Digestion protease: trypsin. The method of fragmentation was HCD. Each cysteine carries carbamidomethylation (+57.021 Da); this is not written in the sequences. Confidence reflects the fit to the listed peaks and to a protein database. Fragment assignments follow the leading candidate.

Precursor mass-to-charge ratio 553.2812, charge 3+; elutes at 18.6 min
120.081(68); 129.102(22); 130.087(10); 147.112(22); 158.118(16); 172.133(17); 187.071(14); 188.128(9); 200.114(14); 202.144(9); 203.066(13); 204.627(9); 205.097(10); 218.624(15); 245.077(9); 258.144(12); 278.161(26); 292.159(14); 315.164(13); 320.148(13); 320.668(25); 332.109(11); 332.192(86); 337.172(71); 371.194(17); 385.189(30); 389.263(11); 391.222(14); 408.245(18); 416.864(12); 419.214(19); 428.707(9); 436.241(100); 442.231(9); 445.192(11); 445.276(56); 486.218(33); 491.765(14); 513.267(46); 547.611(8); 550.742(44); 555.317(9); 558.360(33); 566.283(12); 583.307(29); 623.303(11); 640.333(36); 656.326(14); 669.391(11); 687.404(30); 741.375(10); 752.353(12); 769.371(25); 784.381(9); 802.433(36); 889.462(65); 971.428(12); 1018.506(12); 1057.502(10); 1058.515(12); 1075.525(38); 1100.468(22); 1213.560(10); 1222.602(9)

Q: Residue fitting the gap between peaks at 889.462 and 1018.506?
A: Taking the difference yields 129.044, in agreement with glutamate (E), residue mass 129.043.

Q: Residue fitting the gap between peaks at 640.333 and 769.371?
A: Gap of 129.038 observed, consistent with residue mass 129.043 for glutamate (E).

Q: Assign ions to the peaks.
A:
147.112 → y1 +K
332.192 → y3 +GQ
445.276 → y4 +I
558.360 → y5 +L
687.404 → y6 +E
802.433 → y7 +D
889.462 → y8 +S
1018.506 → y9 +E
1075.525 → y10 +G
1222.602 → y11 +F
200.114 → b1 +[+43.0058]-R
337.172 → b2 +H
436.241 → b3 +V
218.624 → b3++
583.307 → b4 +F
292.159 → b4++
640.333 → b5 +G
320.668 → b5++
769.371 → b6 +E
385.189 → b6++
428.707 → b7++ +S
971.428 → b8 +D
486.218 → b8++
1100.468 → b9 +E
550.742 → b9++
1213.560 → b10 +L
129.102 → y1-H2O
130.087 → y1-NH3
258.144 → y2-NH3
315.164 → y3-NH3
669.391 → y6-H2O
1057.502 → y10-H2O
320.148 → b2-NH3
419.214 → b3-NH3
566.283 → b4-NH3
623.303 → b5-NH3
752.353 → b6-NH3
408.245 → a3
555.317 → a4
741.375 → a6
547.611 → prec-NH3+++
187.071 → int GE
203.066 → int SD
205.097 → int FG
245.077 → int DE
332.109 → int ESD
445.192 → int SDEL
120.081 → imm F

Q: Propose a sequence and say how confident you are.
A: [+43.0058]-RHVFGESDELIGQK, 0.99

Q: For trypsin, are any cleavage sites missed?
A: 1: after R1.

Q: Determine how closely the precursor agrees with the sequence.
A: A theoretical m/z of 553.2813 puts the error at -0.1 ppm.

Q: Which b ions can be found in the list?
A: b1, b2, b3, b4, b5, b6, b7, b8, b9 and b10.